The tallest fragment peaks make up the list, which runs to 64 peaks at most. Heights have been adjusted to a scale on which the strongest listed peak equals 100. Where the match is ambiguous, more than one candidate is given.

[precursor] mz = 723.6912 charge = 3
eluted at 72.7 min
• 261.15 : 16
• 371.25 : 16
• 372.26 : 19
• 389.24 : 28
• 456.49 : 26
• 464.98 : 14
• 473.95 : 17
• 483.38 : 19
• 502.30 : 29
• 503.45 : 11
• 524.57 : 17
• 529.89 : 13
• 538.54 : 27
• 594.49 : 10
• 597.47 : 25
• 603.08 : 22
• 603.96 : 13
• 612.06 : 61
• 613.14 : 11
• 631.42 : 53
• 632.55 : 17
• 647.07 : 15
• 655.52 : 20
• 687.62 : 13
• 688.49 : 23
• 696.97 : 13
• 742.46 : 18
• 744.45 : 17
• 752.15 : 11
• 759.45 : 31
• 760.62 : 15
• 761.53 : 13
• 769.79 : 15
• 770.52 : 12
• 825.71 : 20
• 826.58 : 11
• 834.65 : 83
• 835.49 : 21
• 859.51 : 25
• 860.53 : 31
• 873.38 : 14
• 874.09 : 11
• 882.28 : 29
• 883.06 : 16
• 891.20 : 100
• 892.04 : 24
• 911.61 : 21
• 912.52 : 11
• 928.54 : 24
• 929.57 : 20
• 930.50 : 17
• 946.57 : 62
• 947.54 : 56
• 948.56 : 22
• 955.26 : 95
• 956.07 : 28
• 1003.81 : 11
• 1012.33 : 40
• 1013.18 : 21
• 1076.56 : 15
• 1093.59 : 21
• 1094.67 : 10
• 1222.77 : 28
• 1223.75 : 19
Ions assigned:
261.15 → y2 +NK
389.24 → y3 +Q
502.30 → y4 +L
631.42 → y5 +E
759.45 → y6 +Q
860.53 → y7 +T
947.54 → y8 +S
1076.56 → y9 +E
483.38 → b4
597.47 → b5 +N
744.45 → b6 +F
859.51 → b7 +D
946.57 → b8 +S
473.95 → b8²⁺
1093.59 → b9 +F
1222.77 → b10 +E
612.06 → b10²⁺
655.52 → b11²⁺ +S
834.65 → b14²⁺ +TQE
891.20 → b15²⁺ +L
955.26 → b16²⁺ +Q
1012.33 → b17²⁺ +N
371.25 → y3-H2O
372.26 → y3-NH3
742.46 → y6-NH3
928.54 → b8-H2O
696.97 → b12-H2O²⁺
503.45 → y4 iso1
632.55 → y5 iso1
760.62 → y6 iso1
948.56 → y8 iso1
1094.67 → b9 iso1
1223.75 → b10 iso1
Best match: RVNINFDSFESTQELQNK
Chance of being right: 0.99
Alternative assignments: none in contention
Mods: none; Chemical formula: C93H145N27O33; Calculated monoisotopic mass: 2168.0498 Da; Intensity explained: 67%; Bond coverage: 14 of 17; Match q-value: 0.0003; Precursor neutral mass: 2168.052 Da; Residues whose order the peaks leave open: R1-I4

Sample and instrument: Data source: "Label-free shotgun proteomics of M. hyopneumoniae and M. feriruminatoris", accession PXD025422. Organisms in this study: Mesomycoplasma hyopneumoniae 232 and Mycoplasma feriruminatoris. The sample: strain: 232; material: cells; medium: Hayflick medium without glucose with 0.5% sodium pyruvate; time: 48 h growth. The enzyme used for digestion was trypsin. Recorded with CID fragmentation (instrument: LTQ Orbitrap Velos). Fragment tolerance: 0.5 m/z.